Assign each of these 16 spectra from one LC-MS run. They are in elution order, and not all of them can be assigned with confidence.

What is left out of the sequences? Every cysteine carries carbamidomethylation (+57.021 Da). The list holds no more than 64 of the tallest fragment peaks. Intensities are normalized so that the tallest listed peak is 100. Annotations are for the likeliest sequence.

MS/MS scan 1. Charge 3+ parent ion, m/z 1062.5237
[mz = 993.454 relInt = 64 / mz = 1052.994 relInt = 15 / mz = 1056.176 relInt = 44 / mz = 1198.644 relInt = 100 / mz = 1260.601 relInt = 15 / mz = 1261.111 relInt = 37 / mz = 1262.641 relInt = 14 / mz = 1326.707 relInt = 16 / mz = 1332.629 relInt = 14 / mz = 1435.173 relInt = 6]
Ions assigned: {"y11": 1198.64, "y13 +GA": 1326.71, "y23++": 1260.60, "y25++ +GS": 1332.63, "b19++": 993.45, "precursor-NH3+++": 1056.18, "y23++ isotope": 1261.11}
Potential peptides:
- TTIGFGSPNKQGKEDCHGAPLGNDEIALTR via the M+2 peak [tentative]

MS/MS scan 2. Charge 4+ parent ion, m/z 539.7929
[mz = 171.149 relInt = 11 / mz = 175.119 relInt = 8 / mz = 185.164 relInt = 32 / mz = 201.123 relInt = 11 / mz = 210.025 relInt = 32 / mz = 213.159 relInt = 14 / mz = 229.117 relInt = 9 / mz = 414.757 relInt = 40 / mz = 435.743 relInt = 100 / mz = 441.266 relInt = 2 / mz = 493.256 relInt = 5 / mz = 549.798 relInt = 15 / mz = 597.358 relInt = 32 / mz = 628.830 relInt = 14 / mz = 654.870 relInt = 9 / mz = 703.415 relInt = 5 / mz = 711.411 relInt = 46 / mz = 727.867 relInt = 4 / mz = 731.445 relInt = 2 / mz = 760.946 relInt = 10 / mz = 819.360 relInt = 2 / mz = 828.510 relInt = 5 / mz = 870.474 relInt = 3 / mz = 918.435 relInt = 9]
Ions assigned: {"y1 +R": 175.12, "y7": 870.47, "y7++": 435.74, "y8++ +D": 493.26, "y9++ +L": 549.80, "y11++ +GT": 628.83, "b2 +LV": 213.16, "b4 +ID": 441.27, "y13-NH3++": 727.87, "a2": 185.16, "ID-CO internal": 201.12, "ID internal": 229.12}
Potential peptides:
- LVIDLETNGTLDPEEAIRR via the M+2 peak [good]
Theoretical neutral mass: 2153.1328 Da
Matched intensity: 52%
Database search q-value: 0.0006
Order taken from the database: L1-V2, I3-D4, L5-N8, G9-T10, P13-R18

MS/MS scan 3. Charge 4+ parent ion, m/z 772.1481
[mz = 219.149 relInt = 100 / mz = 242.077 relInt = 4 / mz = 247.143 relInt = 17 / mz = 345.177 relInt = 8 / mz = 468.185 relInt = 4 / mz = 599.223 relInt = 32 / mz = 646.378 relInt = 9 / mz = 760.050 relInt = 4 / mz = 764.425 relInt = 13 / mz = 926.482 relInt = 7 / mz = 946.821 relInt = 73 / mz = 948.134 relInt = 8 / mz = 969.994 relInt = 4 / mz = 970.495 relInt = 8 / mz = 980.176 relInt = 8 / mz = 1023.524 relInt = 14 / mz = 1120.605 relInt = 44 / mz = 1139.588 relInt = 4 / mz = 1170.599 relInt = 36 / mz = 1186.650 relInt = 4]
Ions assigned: {"y6": 646.38, "y21++": 1120.61, "y27+++": 946.82, "b2 +FV": 247.14, "b28+++": 980.18, "a2": 219.15}
Potential peptides:
- FVGGESHMPFIDTVQGPKSPVEVSADILK via the M+1 peak [tentative]

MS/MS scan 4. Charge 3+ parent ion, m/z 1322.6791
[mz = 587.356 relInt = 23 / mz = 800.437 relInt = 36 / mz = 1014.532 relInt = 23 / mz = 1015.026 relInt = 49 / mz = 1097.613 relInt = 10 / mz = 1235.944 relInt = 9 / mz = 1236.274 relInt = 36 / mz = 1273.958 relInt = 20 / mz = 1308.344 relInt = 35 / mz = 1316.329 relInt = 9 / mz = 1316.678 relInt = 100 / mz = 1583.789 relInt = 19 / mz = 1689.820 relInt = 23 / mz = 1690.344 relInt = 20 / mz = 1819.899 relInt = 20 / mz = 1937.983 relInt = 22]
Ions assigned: {"y5": 587.36, "y18++": 1014.53, "b8": 800.44, "b11 +PVT": 1097.61, "b20": 1937.98, "b33++": 1689.82, "precursor-H2O+++": 1316.33, "precursor-NH3+++": 1316.68, "y18++ isotope": 1015.03}
Potential peptides:
- RTMIAAGVPVTPGTEGNVADIHEALSEGDRIGYPVMLK via the M+1 peak [tentative]
- RTMIAAGVPVTPGTEGN[Deamidated]VADIHEALSEGDRIGYPVMLK [speculative]
The extra dalton could be deamidation or an isotope peak.

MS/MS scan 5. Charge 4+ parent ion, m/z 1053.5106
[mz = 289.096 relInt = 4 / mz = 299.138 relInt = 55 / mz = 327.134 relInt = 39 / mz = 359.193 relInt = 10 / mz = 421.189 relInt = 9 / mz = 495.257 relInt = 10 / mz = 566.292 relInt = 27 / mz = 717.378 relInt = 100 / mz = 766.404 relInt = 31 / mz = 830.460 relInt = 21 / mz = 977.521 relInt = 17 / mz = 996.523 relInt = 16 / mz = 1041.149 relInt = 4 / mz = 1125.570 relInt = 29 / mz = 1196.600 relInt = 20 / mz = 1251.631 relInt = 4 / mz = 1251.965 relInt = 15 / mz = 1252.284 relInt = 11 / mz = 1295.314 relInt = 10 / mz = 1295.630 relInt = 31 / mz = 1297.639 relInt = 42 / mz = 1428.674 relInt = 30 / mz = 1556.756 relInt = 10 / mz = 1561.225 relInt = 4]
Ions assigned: {"y7": 717.38, "y7++": 359.19, "y8 +L": 830.46, "y9 +F": 977.52, "y31+++": 1125.57, "y34+++ +TYD": 1251.97, "y35+++ +M": 1295.63, "b2 +YY": 327.13, "b27++": 1561.23, "b27+++": 1041.15, "a2": 299.14}
Potential peptides:
- YYMTYDNVSGDHSGLKLRQEN[Deamidated]LLGSYDLFLPVGDTTK [speculative]
- YYMTYDN[Deamidated]VSGDHSGLKLRQENLLGSYDLFLPVGDTTK [speculative]
- YYMTYDNVSGDHSGLKLRQ[Deamidated]ENLLGSYDLFLPVGDTTK [speculative]
These differ only in where the modification sits.

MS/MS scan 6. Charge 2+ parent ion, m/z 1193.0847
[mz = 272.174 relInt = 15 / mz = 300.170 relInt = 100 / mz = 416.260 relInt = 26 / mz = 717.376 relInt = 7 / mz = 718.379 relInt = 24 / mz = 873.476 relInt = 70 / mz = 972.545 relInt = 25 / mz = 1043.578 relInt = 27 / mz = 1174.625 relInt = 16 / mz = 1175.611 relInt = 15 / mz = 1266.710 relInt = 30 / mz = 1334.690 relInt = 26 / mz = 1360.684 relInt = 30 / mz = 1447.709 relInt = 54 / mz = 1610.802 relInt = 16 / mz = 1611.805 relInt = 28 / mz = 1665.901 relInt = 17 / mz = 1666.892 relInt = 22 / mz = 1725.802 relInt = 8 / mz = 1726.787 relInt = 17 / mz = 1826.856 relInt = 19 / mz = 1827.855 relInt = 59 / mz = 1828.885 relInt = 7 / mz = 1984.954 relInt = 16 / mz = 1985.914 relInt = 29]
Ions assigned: {"y3 +LQR": 416.26, "y7": 873.48, "y8 +V": 972.55, "y9 +A": 1043.58, "y10 +M": 1174.63, "y12 +GE": 1360.68, "y13 +S": 1447.71, "y15 +DY": 1725.80, "y16 +T": 1826.86, "b2 +LW": 300.17, "a2": 272.17, "y16 isotope": 1827.86}
Potential peptides:
- LWVSATDYSGEMAVSEQILQR via the M+2 peak [good]
- LWVASTDYSGEMAVSEQILQR via the M+2 peak [speculative]
The evidence is split between these peptides.
Theoretical neutral mass: 2382.1526 Da
Matched intensity: 64%
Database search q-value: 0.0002
Order taken from the database: L1-W2, V3-A5, D7-Y8, G10-E11, S15-I18, L19-R21

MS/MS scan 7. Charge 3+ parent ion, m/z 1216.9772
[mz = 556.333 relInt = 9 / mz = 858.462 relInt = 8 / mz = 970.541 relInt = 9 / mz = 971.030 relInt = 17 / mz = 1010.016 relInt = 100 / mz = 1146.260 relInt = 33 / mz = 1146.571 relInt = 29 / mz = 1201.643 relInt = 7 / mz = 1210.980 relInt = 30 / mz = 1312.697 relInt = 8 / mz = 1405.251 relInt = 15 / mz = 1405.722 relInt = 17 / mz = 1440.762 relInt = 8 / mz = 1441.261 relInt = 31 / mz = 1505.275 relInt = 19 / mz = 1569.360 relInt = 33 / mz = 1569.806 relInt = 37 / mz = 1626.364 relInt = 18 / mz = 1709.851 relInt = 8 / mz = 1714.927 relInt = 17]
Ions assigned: {"y9": 858.46, "y17": 1714.93, "y19++ +PK": 970.54, "y25++": 1312.70, "y27++ +AD": 1405.72, "y28++ +A": 1441.26, "y29++ +Q": 1505.28, "y30++ +E": 1569.81, "y31++ +L": 1626.36, "y33+++ +GQ": 1146.26, "b16": 1709.85, "precursor-H2O+++": 1210.98}
Potential peptides:
- VLGQLEQAADLFSHAQ[Deamidated]PKPMTSVDILAGGRDALAK [tentative]
- VLGQLEQ[Deamidated]AADLFSHAQPKPMTSVDILAGGRDALAK [speculative]
These differ only in where the modification sits.

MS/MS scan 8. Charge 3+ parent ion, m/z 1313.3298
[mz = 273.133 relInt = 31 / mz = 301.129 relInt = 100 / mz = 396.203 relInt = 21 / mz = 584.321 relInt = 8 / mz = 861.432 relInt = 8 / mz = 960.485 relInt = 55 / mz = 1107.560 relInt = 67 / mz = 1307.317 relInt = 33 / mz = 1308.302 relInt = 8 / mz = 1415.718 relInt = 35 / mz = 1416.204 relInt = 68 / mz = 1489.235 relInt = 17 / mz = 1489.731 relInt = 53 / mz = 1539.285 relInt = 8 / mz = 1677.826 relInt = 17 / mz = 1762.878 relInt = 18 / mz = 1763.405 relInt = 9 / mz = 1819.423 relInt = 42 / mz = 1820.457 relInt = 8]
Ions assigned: {"y25++": 1416.20, "y26++ +F": 1489.73, "y27++ +V": 1539.29, "y29++ +NY": 1677.83, "y31++ +GL": 1762.88, "y32++ +L": 1819.42, "b2 +HY": 301.13, "b5 +LGL": 584.32, "b8 +NYV": 960.49, "b9 +F": 1107.56, "b3-H2O": 396.20, "a2": 273.13, "precursor-H2O+++": 1307.32}
Potential peptides:
- HYLGLNYVFPIASDQSLTLDFN[Deamidated]GYKSDINNKYVK [tentative]
- HYLGLNYVFPIASDQSLTLDFNGYKSDINN[Deamidated]KYVK [speculative]
- HYLGLNYVFPIASDQSLTLDFNGYKSDIN[Deamidated]NKYVK [speculative]
These differ only in where the modification sits.

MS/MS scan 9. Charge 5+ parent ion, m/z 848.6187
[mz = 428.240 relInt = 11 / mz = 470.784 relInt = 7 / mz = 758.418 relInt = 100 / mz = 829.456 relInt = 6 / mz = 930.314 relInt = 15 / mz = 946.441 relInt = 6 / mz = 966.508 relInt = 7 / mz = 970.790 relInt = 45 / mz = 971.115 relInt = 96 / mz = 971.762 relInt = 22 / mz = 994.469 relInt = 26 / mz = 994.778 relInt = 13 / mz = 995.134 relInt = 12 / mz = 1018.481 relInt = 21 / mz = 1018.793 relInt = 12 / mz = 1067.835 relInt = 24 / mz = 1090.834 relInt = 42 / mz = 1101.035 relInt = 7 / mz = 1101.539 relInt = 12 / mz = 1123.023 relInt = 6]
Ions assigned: {"y8": 829.46, "y9 +H": 966.51, "y18++": 946.44, "y21++ +PIV": 1101.04, "y27+++": 970.79, "y28+++ +A": 994.47, "y31+++ +AFA": 1090.83, "b7": 758.42, "b8++ +P": 428.24, "b30+++": 1067.84, "y21++ isotope": 1101.54}
Potential peptides:
- KPLFGTNPIAFAAPCAEHDPIVFDMATSAMAHGDVQIAAR via the M+1 peak [good]
Theoretical neutral mass: 4237.0547 Da
Matched intensity: 58%
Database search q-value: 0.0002
Order taken from the database: K1-N7, A10-A12, P14-D19, P20-V22, F23-M30, G33-R40

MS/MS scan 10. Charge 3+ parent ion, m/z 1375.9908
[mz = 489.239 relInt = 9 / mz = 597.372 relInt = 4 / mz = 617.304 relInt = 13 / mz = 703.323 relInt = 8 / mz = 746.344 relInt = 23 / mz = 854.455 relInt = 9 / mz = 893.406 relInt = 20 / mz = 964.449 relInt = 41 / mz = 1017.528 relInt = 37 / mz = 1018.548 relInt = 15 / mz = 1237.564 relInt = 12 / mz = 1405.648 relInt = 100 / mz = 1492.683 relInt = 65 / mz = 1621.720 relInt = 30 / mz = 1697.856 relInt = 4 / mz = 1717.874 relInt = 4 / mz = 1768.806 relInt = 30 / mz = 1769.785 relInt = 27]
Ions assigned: {"y4": 489.24, "y5 +Q": 617.30, "y6 +E": 746.34, "y7 +F": 893.41, "y8 +A": 964.45, "y10 +CI": 1237.56, "y12 +PA": 1405.65, "y12++": 703.32, "y13 +S": 1492.68, "y14 +E": 1621.72, "y15 +F": 1768.81, "b6": 597.37, "b9 +EQY": 1017.53, "b16": 1697.86}
Potential peptides:
- VGKQIAEQYPDLANGIEVTDDVFESPACIAFEQAENR via the M+2 peak [fair]
- VGKQIAEQYPDLAN[Deamidated]GIEVTDDVFESPACIAFEQAENR via the M+1 peak [speculative]
The extra dalton could be deamidation or an isotope peak.

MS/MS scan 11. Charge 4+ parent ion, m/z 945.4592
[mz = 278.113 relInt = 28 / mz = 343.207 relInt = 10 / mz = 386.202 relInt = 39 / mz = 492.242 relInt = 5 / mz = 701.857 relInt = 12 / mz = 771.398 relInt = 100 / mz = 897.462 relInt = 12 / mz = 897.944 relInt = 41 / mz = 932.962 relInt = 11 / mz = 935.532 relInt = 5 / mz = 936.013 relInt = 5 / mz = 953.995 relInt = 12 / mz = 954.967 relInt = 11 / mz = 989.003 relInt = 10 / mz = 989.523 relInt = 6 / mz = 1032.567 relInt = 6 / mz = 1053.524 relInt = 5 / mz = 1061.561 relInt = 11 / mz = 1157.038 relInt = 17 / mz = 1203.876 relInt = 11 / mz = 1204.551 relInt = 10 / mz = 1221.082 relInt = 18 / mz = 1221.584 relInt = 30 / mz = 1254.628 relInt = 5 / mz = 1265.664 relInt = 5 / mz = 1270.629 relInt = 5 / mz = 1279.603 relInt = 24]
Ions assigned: {"y13": 1254.63, "y18++": 897.94, "y19++ +N": 954.97, "y22++ +FEQ": 1157.04, "y24++ +GA": 1221.08, "b2 +YN": 278.11, "b4 +IT": 492.24, "b10-H2O": 1221.58}
Potential peptides:
- YNITPEFFVQVGAFEQNPSNLETGN[Deamidated]GFKLSGSGTK [tentative]

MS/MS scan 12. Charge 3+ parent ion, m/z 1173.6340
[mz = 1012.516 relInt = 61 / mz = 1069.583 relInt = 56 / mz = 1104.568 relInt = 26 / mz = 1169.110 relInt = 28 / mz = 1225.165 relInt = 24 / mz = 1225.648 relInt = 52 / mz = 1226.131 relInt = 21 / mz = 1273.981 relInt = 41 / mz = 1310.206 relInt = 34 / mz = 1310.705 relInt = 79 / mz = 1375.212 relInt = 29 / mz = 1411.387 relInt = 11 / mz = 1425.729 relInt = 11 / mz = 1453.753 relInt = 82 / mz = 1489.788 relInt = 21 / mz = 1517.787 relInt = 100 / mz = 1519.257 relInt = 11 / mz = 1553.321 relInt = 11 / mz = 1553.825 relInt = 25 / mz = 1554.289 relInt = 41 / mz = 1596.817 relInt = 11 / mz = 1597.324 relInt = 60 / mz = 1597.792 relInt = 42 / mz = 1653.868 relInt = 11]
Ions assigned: {"y18++": 1012.52, "y20++ +AL": 1104.57, "y22++ +LQ": 1225.17, "y24++ +GL": 1310.21, "y27++ +GTE": 1453.75, "y29++ +GA": 1517.79, "y30++ +A": 1553.32, "y31++ +S": 1596.82, "b12": 1069.58, "y12-NH3": 1425.73, "y24++ isotope": 1310.71, "y30++ isotope": 1553.83, "y31++ isotope": 1597.32}
Potential peptides:
- IVLSAGAGTEGLLQALGLDQPAMQTRPLHMVMAK via the M+1 peak [tentative]

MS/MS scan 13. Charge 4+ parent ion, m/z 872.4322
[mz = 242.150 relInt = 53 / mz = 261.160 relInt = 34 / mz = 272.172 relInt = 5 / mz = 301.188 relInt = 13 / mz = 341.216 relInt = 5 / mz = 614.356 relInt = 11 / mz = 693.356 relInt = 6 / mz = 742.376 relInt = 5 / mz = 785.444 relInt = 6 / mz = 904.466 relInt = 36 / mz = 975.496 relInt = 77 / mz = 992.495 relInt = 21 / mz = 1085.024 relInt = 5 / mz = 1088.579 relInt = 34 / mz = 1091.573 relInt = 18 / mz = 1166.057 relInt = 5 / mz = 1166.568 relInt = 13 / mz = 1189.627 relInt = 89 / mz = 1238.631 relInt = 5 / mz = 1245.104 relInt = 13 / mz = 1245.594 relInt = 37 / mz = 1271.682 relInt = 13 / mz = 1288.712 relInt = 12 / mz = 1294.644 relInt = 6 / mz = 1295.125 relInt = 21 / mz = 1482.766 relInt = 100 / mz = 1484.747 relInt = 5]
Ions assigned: {"y5": 614.36, "y10": 1271.68, "y15++": 904.47, "y18++ +N[Deamidated]DM": 1085.02, "y19++ +Y": 1166.57, "y21++ +SA": 1245.59, "b24++": 1295.13, "y26-H2O++": 1484.75}
Potential peptides:
- LMNAANVAIVSAYN[Deamidated]DMLSAHQPYLHFPEQIK [tentative]

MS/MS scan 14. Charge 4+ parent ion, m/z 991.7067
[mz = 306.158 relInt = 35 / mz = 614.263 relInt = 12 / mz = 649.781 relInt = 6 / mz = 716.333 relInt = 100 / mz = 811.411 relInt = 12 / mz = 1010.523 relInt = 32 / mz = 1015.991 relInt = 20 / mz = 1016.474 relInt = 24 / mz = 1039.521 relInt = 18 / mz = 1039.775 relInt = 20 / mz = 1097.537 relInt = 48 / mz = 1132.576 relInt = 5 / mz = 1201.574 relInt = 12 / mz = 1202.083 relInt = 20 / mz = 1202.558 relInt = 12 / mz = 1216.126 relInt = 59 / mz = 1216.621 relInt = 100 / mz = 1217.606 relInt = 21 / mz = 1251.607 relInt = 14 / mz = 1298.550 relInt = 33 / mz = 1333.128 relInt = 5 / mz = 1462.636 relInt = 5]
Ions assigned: {"y5": 716.33, "y9": 1097.54, "y16++": 1015.99, "y19++ +EEL": 1201.57, "b12++": 614.26, "b13 +A": 1298.55, "b13++": 649.78, "y19++ isotope": 1202.08}
Potential peptides:
- MWDSAHLSGGNAAYVEELYELYLHDPNAVPEEWR via the M+2 peak [tentative]

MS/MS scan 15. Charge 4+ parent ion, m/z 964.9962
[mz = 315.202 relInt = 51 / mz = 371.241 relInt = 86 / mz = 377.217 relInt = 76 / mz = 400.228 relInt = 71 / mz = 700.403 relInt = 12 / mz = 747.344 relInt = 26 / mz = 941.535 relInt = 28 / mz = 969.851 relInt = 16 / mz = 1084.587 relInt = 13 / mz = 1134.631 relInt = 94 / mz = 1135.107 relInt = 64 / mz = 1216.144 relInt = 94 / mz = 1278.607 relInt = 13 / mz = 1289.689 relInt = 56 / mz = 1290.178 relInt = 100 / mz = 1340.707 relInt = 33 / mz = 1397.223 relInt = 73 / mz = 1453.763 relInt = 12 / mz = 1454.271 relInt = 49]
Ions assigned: {"y3 +PQR": 400.23, "y8": 941.54, "y19++": 1084.59, "y20++ +T": 1135.11, "y22++ +FY": 1290.18, "y23++ +T": 1340.71, "y25++ +LN": 1454.27, "y25+++": 969.85, "b12": 1278.61}
Potential peptides:
- ALGYSTEEVLNTFYTTN[Deamidated]VFHISGEKLSLELVPQR [tentative]

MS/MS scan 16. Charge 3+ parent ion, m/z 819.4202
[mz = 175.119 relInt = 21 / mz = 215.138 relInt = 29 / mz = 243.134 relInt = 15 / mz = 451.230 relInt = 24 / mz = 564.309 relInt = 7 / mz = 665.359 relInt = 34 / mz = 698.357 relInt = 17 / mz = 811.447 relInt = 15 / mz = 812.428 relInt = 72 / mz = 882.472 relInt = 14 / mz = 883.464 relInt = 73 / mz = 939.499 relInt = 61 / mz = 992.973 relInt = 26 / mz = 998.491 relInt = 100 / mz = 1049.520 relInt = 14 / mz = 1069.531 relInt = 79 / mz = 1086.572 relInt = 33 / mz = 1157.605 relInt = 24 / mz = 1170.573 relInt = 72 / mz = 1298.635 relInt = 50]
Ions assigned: {"y1 +R": 175.12, "y3 +FE": 451.23, "y4 +L": 564.31, "y5 +T": 665.36, "y6 +F": 812.43, "y7 +A": 883.46, "y8 +D": 998.49, "y9 +A": 1069.53, "y10 +T": 1170.57, "y12 +GA": 1298.64, "b6": 698.36, "b7 +I": 811.45, "b8 +A": 882.47, "b9 +G": 939.50, "b10 +F": 1086.57, "b11 +A": 1157.61, "TL internal": 215.14}
Potential peptides:
- LYHGQVIAGFAGATADAFTLFER via the M+1 peak [firm]
Theoretical neutral mass: 2454.2332 Da
Matched intensity: 93%
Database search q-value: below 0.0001
Order taken from the database: L1-V6, G12-A13, F21-E22

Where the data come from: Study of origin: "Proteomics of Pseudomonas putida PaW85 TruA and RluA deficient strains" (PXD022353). Origin (species): Pseudomonas putida KT2440. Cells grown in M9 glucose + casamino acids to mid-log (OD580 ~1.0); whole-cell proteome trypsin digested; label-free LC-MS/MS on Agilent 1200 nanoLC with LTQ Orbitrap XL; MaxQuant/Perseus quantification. Conditions of this sample: strain: PaW85 (KT2440 isogenic); material: whole cells; genotype: truA deletion; medium: M9 glucose + casamino acids; time: mid-log phase. Peptides were produced with trypsin as the protease. Analysis was carried out on LTQ Orbitrap XL.